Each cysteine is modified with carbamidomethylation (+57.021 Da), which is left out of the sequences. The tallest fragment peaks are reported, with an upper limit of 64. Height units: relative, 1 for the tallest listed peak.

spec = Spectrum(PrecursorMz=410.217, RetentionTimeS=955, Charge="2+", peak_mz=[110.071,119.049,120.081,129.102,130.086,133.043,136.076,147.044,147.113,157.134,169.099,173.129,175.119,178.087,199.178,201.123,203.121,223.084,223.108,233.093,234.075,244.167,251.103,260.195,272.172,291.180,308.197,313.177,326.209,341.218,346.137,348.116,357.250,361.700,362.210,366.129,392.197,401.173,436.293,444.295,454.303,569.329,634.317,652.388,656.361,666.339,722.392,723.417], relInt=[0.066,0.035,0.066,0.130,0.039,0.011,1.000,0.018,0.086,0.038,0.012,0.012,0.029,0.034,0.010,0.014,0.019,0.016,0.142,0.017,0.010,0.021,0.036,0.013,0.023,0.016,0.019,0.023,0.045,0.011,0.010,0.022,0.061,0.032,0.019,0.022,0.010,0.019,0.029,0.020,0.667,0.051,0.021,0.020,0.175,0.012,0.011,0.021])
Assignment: YSDPPLK
Confidence: confident
Modified residues: none
Formula: C38H58N8O12
Intensity explained: 78%
Bonds covered: 6 of 6
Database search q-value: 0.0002
Protein: Heterogeneous nuclear ribonucleoprotein F (Hnrnpf, Q9Z2X1)
Protein's organism: Mus musculus
Measured neutral mass: 818.419 Da
Peptide ends: one end was not made by the enzyme
Annotation: 129.102 y1-18, 130.086 y1-17, 136.076 imm(Y), 147.113 y1, 223.108 a2, 233.093 b2-18, 251.103 b2, 260.195 y2, 308.197 internal PPL, 348.116 b3-18, 357.250 y3, 366.129 b3, 436.293 y4-18, 454.303 y4, 569.329 y5, 656.361 y6

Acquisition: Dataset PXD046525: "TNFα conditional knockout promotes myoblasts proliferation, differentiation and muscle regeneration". Sample organism: Mus musculus. Sample details: material: primary myoblasts; genotype: floxed control (Tnf flox); time: 2 days differentiation; extract: cytoplasmic protein fraction. Enzyme used for proteolysis: trypsin. MS2 spectra: HCD, acquired on Orbitrap Exploris 480.